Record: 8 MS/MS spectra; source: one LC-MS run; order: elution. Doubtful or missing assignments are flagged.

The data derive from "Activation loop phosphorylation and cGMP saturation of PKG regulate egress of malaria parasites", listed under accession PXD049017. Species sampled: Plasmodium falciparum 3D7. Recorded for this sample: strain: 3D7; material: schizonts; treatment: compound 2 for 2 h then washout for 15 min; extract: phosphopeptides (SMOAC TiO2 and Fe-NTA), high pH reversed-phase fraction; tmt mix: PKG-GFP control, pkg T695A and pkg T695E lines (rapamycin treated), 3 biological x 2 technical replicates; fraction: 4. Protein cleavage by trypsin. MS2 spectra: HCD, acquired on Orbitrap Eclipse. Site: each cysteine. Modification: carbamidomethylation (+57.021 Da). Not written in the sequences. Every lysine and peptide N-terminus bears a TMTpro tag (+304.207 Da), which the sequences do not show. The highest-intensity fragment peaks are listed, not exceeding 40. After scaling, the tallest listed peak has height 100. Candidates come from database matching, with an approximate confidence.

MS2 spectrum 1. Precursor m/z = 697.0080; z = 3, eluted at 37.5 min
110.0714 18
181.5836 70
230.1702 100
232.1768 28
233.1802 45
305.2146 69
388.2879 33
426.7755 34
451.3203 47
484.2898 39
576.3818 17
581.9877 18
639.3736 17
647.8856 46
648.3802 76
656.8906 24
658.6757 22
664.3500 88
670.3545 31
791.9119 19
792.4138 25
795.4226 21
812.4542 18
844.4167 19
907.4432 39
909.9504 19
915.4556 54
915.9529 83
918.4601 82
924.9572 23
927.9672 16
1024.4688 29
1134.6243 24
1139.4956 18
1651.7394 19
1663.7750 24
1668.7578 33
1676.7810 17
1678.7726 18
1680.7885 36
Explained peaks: none made
Putative peptide: no confident match

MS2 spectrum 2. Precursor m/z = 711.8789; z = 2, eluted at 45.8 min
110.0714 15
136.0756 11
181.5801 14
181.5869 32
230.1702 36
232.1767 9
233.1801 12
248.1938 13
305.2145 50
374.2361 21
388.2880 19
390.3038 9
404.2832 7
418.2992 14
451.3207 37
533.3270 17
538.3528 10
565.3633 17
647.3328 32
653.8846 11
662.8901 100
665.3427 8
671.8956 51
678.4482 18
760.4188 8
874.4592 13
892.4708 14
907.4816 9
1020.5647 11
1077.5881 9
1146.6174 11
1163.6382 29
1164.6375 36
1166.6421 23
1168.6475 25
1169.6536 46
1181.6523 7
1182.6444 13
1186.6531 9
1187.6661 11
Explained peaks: 451.3207: y1 +K | 565.3633: y2 +N | 418.2992: b1 +L | 533.3270: b2 +D | 907.4816: y6-H3PO4 | 760.4188: b5-H3PO4 | 874.4592: b6-H3PO4 | 390.3038: a1 | 662.8901: precursor-H3PO4++ | 305.2145: cleaved tag
Putative peptide: LDGS[Phospho]TNK
Probability correct: 65%

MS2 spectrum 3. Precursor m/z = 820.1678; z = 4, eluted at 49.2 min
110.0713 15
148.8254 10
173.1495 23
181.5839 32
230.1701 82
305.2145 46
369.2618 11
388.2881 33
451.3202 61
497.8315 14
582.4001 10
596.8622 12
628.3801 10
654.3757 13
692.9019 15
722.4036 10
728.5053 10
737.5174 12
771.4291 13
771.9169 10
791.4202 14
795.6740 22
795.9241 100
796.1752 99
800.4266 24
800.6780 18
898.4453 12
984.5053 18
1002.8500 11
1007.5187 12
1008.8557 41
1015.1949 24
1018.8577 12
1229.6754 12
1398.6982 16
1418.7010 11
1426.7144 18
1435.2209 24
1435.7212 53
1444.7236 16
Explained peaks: none made
Putative peptide: none found

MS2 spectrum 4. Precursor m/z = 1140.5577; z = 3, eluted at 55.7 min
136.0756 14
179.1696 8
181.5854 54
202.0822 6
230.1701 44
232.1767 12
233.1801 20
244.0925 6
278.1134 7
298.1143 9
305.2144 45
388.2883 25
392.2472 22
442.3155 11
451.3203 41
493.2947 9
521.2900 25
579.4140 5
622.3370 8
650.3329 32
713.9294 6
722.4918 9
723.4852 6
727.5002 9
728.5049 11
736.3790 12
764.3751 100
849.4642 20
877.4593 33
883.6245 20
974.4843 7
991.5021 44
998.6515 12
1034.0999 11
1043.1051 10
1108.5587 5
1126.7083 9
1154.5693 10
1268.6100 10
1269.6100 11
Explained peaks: none made
Putative peptide: not identified

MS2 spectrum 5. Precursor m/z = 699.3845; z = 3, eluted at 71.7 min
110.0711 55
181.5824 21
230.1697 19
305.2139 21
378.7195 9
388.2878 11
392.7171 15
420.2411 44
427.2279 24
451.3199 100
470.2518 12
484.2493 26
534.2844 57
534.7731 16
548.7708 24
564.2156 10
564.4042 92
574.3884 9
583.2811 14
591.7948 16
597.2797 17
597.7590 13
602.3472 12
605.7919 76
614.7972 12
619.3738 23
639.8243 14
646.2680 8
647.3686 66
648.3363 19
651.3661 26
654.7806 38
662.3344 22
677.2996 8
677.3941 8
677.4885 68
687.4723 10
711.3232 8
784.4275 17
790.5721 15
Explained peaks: 451.3199: y1 +K | 420.2411: b1 +D | 534.2844: b2 +N | 784.4275: b4 +HI | 392.7171: b4++ | 427.2279: b5-H3PO4++ | 110.0711: immonium H | 305.2139: cleaved tag
Putative peptide: DNHIS[Phospho]FDKK
Probability correct: 60%
Other possibilities: DNIHS[Phospho]FDKK 5%

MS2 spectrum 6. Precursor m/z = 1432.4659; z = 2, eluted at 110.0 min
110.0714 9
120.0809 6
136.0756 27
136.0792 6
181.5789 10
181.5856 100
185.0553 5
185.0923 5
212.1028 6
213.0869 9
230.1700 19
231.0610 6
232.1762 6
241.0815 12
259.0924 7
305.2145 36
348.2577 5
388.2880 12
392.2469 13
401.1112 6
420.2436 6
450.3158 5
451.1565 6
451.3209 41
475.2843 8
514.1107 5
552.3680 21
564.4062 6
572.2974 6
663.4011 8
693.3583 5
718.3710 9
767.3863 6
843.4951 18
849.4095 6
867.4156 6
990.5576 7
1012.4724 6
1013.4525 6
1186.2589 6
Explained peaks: none made
Putative peptide: none found

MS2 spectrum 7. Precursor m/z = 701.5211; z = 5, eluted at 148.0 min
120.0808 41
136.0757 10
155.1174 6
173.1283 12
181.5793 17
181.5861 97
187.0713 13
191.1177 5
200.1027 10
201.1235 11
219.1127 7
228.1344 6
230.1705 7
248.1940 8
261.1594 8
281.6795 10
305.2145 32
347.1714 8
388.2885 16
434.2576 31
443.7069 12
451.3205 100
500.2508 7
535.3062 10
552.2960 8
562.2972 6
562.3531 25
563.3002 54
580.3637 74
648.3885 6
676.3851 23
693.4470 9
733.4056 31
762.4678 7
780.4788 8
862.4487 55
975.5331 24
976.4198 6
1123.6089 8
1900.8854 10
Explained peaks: none made
Putative peptide: unassigned

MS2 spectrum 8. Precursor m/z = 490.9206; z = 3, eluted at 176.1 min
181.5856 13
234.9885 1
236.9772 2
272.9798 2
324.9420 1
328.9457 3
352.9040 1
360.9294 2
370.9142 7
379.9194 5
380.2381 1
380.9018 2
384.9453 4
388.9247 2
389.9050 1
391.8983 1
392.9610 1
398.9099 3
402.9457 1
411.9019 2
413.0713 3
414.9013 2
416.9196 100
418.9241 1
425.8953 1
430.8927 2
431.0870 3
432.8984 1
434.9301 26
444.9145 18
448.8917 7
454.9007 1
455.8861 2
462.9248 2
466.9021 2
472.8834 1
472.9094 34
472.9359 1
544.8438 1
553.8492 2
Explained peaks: none made
Putative peptide: no confident match